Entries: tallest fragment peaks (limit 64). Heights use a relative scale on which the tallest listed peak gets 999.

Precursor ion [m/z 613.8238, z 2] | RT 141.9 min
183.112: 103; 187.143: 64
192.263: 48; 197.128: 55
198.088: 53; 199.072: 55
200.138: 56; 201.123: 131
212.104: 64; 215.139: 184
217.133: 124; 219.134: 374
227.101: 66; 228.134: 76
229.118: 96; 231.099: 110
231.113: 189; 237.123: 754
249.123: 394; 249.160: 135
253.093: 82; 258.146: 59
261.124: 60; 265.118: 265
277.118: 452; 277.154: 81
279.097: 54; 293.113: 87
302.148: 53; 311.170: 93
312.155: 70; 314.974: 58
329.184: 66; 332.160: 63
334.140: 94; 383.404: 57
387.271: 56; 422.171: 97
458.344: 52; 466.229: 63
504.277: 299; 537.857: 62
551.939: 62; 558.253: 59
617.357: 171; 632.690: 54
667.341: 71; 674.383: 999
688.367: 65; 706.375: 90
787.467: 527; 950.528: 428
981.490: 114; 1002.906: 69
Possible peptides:
1. EFYLGITLDR: 99%
Monoisotopic mass: 1225.6343 Da; Mass error: -1.0 ppm; Share of listed intensity explained: 51%; Bond coverage: 5 of 9; Protein's organism: Chlorobaculum tepidum
Assigned peaks: {"187.143": "internal IT-CO", "197.128": "internal IT-H2O", "201.123": "internal LD-CO", "215.139": "internal IT", "229.118": "internal LD", "249.123": "a2", "249.160": "internal YL-CO", "277.118": "b2", "277.154": "internal YL", "329.184": "y6-NH3^2+", "422.171": "b3-H2O", "504.277": "y4", "617.357": "y5", "674.383": "y6", "787.467": "y7", "950.528": "y8"}

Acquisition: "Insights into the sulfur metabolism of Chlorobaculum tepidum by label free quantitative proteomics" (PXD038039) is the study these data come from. Species sampled: Chlorobaculum tepidum TLS. Sample details: material: whole cell lysate; time: 20 hours post incubation. Proteolytic enzyme: trypsin. Fragmentation by HCD.